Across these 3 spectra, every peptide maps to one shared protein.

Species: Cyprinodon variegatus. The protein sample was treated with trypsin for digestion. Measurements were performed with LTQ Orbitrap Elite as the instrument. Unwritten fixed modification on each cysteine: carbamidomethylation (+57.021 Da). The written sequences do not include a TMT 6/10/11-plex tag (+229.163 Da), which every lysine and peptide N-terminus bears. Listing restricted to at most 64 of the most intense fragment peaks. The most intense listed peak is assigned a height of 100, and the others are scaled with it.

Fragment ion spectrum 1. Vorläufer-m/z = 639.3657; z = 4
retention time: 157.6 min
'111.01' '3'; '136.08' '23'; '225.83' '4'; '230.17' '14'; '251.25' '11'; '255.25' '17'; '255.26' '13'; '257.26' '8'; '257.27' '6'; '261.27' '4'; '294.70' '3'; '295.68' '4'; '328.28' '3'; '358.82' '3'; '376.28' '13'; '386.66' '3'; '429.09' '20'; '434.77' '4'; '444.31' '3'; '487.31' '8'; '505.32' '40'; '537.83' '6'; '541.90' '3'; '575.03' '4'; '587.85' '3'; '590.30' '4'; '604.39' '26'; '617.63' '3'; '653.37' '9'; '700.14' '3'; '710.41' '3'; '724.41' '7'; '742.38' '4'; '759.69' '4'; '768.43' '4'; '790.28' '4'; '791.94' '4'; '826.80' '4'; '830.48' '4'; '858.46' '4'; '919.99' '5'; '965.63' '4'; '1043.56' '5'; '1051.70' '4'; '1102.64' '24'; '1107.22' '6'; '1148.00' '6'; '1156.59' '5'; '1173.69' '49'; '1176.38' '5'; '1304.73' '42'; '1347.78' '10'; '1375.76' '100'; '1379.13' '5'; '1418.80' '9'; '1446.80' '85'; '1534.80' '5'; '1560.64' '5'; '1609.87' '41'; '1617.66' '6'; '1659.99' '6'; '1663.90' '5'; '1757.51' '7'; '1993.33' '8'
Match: GLSKEEAMAAYVELVEK
Confidence in the match: 99%
Lower-ranked matches: -
What each peak is: b_9 = 1375.76; b_10 = 1446.80; b_7 = 1173.69; b_8 = 1304.73; b_11 = 1609.87; y_2 = 505.32; y_3 = 604.39; b_6 = 1102.64; Y immonium = 136.08; intact tag = 230.17; y_1 = 376.28; a_9 = 1347.78; a_10 = 1418.80; b_3 = 487.31

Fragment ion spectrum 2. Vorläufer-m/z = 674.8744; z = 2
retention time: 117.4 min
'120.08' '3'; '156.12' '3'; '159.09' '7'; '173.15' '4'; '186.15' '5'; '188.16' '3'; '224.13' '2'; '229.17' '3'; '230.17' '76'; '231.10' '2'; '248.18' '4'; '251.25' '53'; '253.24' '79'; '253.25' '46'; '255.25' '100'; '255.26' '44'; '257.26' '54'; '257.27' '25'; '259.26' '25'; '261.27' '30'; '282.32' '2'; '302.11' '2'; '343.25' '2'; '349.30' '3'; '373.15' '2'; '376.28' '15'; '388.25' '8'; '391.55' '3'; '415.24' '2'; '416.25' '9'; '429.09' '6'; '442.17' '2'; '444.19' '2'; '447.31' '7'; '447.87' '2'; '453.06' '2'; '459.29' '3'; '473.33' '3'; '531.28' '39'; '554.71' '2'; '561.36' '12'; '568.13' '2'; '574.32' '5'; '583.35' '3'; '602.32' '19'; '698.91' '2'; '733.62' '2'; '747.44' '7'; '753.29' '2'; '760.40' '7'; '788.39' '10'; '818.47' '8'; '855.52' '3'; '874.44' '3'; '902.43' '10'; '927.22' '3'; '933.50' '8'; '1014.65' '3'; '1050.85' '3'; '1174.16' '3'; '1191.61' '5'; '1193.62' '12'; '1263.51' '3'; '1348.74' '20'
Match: WDAWNAK
Confidence in the match: 99%
Lower-ranked matches: -
What each peak is: intact tag = 230.17; b_2 = 531.28; p = 1348.74; b_3 = 602.32; y_1 = 376.28; y_3 = 561.36; b_4 = 788.39; b_5 = 902.43; b_1 = 416.25; y_6 = 933.50; y_5 = 818.47; a_1 = 388.25; y_4 = 747.44; a_4 = 760.40; W immonium = 159.09; y_2 = 447.31; a_3 = 574.32; a_5 = 874.44

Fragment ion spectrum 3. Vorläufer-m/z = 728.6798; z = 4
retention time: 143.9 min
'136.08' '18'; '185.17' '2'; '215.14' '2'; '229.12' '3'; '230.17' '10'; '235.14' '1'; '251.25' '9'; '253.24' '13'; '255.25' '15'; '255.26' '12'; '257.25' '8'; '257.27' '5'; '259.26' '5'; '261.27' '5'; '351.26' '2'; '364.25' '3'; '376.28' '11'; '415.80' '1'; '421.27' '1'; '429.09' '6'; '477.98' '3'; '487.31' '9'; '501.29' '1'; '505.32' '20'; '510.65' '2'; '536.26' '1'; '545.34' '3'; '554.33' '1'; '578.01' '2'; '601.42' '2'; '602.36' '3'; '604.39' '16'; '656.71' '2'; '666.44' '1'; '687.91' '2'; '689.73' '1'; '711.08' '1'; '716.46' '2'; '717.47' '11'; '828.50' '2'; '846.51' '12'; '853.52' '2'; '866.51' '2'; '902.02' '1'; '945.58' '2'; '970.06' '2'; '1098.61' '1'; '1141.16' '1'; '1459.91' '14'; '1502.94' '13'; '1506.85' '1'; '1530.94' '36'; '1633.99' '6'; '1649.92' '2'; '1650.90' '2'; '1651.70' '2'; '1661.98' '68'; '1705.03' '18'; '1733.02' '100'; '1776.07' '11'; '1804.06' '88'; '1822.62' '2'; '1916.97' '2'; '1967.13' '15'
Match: KGLSKEEAMAAYVELVEK
Confidence in the match: 99%
Lower-ranked matches: -
What each peak is: b_10 = 1733.02; b_11 = 1804.06; b_9 = 1661.98; b_8 = 1530.94; y_2 = 505.32; Y immonium = 136.08; a_10 = 1705.03; y_3 = 604.39; b_12 = 1967.13; b_7 = 1459.91; a_8 = 1502.94; y_5 = 846.51; a_11 = 1776.07; y_1 = 376.28; y_4 = 717.47; intact tag = 230.17; b_7^3 = 487.31; a_9 = 1633.99; VE internal = 229.12; y_5-H2O = 828.50; b_5^2 = 601.42; y_6 = 945.58

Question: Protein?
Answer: Diazepam binding inhibitor, acyl-CoA binding protein (A0A3Q2GR28).

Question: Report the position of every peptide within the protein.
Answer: WDAWNAK (55-61), KGLSKEEAMAAYVELVEK (62-79), GLSKEEAMAAYVELVEK (63-79).

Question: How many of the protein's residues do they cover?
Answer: They cover 29% of the protein, 25 of its 86 residues.